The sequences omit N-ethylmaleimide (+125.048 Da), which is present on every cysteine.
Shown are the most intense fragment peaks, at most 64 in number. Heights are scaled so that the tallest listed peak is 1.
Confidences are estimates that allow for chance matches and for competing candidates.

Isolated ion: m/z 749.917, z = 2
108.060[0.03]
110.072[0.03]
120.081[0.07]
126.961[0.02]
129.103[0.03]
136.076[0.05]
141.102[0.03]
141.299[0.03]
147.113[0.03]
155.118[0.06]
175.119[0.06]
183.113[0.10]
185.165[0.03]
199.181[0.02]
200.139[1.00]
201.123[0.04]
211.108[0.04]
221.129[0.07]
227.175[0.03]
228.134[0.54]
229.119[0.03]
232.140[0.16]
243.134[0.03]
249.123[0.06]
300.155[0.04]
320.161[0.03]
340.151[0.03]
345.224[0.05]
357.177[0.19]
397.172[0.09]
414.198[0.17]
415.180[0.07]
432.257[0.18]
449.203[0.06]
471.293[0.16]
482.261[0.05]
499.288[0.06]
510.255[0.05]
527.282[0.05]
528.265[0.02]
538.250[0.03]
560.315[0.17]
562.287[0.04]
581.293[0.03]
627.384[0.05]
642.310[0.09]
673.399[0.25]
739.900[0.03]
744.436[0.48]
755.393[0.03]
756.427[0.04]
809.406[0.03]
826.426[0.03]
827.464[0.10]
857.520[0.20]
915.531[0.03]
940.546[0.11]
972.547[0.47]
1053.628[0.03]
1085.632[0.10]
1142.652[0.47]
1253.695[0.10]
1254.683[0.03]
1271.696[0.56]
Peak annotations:
y1: 175.119
int. SI-H2O: 183.113
a2: 200.139
int. SI: 201.123
b2-NH3: 211.108
b2: 228.134
int. LD: 229.119
y2: 232.140
int. IE: 243.134
int. IEG: 300.155
b3-NH3: 340.151
y3: 345.224
b3: 357.177
b4-NH3: 397.172
b4: 414.198
int. EGLD: 415.180
y4: 432.257
a5: 499.288
b5-NH3: 510.255
b5: 527.282
y5: 560.315
b6: 642.310
y6: 673.399
y7: 744.436
b7: 755.393
b8-NH3: 809.406
b8: 826.426
y8: 857.520
y9: 972.547
y10: 1085.632
y11: 1142.652
y12-H2O: 1253.695
y12: 1271.696
Call: NIEGLDIALQSIGR (99%)
Modifications: none
Molecular formula: C64H111N19O22
Calculated mass: 1497.8151 Da
Protein match: Maternal protein exuperantia (exu, P28750)
Residues: 367-380
Order not fixed by the main ion series: N1-I2

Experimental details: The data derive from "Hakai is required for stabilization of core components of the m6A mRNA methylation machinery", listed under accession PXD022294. Taxonomy: Drosophila melanogaster. Recorded for this sample: strain: S2R+; material: cells; silac mix: Hakai knockdown (heavy) vs lacZ control knockdown (light), forward. The proteins were cleaved with trypsin. Recorded with HCD fragmentation (instrument: Q Exactive Plus).